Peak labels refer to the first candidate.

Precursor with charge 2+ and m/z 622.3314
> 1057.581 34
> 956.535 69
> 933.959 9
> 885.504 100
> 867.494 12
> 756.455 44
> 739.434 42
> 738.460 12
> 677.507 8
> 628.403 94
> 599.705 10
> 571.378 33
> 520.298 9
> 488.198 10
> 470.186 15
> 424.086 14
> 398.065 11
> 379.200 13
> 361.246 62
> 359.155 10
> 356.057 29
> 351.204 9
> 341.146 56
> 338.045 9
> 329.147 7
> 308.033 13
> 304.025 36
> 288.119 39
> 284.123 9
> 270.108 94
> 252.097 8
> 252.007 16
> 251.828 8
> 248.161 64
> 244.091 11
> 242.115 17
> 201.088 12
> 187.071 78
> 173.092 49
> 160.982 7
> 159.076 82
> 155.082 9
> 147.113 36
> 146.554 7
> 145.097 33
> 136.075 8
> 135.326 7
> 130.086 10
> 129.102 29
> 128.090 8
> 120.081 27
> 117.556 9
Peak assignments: 147.113 [y1] | 248.161 [y2] | 361.246 [y3] | 571.378 [y5] | 628.403 [y6] | 756.455 [y7] | 885.504 [y8] | 956.535 [y9] | 1057.581 [y10] | 187.071 [b2] | 288.119 [b3] | 359.155 [b4] | 488.198 [b5] | 129.102 [y1-H2O] | 130.086 [y1-NH3] | 738.460 [y7-H2O] | 739.434 [y7-NH3] | 867.494 [y8-H2O] | 520.298 [y10-H2O++] | 270.108 [b3-H2O] | 341.146 [b4-H2O] | 470.186 [b5-H2O] | 159.076 [a2] | 145.097 [internal AT-CO] | 155.082 [internal GP] | 173.092 [internal AT] | 201.088 [internal AE] | 329.147 [internal AEQ]
Proposed sequence: DATAEQGPILTK [0.99]
Molecular formula: C53H90N14O20 | Theoretical neutral mass: 1242.6456 Da | Matched intensity: 79% | Cleavages seen: 9 of 11 | From protein: Interleukin enhancer-binding factor 3 (ILF3, Q12906) | Protein positions: 512-523 | Organism: Homo sapiens | Precursor neutral mass: 1242.648 Da

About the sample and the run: Sampled organism(s): Homo sapiens. Recorded for this sample: method: Q Exactive, LC-MS/MS. Fragmentation | HCD.